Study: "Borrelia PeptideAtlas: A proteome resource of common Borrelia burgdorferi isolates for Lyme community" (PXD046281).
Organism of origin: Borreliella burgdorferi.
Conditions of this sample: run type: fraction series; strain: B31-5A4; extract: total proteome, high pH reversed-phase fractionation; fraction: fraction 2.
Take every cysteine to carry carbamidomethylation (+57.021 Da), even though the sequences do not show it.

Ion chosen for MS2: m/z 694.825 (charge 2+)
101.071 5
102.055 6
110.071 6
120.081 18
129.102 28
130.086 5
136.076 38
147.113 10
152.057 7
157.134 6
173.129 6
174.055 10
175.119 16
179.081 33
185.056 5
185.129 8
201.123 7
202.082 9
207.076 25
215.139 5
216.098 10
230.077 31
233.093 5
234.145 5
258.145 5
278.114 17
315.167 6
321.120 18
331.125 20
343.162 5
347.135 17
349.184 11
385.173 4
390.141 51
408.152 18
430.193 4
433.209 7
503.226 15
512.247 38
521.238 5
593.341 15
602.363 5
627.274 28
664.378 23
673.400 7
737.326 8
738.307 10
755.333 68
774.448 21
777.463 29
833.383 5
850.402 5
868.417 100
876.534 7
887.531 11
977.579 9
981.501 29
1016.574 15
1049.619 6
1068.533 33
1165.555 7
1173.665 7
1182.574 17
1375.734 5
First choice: (ac)-YN(deam)SLLQDYSSR
Estimated probability: 90%
Molecular formula: C60H89N15O23
Theoretical neutral mass: 1387.6256 Da
Explained intensity: 40%
Bonds covered: 8 of 10
Measured neutral mass: 1387.635 Da
Ions assigned: 868.42 (y7), 755.33 (y6), 512.25 (y4), 136.08 (imm(Y)), 1068.53 (y9), 981.50 (y8), 627.27 (y5), 175.12 (y1), 349.18 (y3), 738.31 (y6-NH3), 737.33 (y6-H2O), 201.12 (internal SL), 1165.56 (y10-H2O), 173.13 (internal SL-CO), 101.07 (imm(Q)), 850.40 (y7-H2O)